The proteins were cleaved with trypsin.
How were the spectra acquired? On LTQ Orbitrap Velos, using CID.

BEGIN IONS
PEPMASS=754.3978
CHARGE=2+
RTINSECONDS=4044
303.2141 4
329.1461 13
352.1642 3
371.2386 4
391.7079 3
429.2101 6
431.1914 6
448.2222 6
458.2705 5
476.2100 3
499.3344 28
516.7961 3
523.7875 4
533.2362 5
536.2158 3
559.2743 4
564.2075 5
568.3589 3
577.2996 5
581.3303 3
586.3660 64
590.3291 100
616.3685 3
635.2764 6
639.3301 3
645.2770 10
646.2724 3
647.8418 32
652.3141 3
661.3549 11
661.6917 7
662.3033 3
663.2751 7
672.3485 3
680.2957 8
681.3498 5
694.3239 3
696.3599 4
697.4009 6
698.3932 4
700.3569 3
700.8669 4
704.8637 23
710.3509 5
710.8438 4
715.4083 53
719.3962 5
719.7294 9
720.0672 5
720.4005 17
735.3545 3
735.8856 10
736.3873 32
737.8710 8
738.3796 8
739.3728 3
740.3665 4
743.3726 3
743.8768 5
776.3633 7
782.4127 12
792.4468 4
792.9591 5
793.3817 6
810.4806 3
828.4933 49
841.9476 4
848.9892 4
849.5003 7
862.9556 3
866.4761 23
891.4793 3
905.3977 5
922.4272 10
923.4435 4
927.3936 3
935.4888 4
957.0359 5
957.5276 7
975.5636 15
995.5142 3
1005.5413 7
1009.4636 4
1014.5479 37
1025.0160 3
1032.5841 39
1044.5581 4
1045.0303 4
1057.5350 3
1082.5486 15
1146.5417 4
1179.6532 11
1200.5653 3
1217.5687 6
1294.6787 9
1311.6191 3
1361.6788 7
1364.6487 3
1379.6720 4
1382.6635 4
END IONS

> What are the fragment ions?
  590.3291 y10 2+
  586.3660 y5
  715.4083 y6
  828.4933 y7
  1032.5841 y9
  647.8418 y11 2+
  499.3344 y4
  704.8637 y12 2+
  975.5636 y8
  329.1461 b3
  1179.6532 y10
  922.4272 b8
  1294.6787 y11
  680.2957 b6
  663.2751 b6-NH3
  776.3633 b7-NH3
  1361.6788 b12
  697.4009 y6-H2O
  448.2222 a4
  793.3817 b7
  533.2362 b5
  905.3977 b8-NH3
  681.3498 b12 2+
  1009.4636 b9
  303.2141 y2
  568.3589 y5-H2O
  476.2100 b4
  516.7961 y9 2+
  639.3301 y11-NH3 2+
  672.3485 b12-H2O 2+
  581.3303 y10-H2O 2+
  810.4806 y7-H2O
  352.1642 internal FGF

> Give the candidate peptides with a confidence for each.
#1 VNDFGFIESPVRK, very strong

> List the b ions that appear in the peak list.
b3, b4, b5, b6, b7, b8, b9 and b12.

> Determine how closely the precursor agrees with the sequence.
The mass error is -1.3 ppm, as the calculated m/z is 754.3988.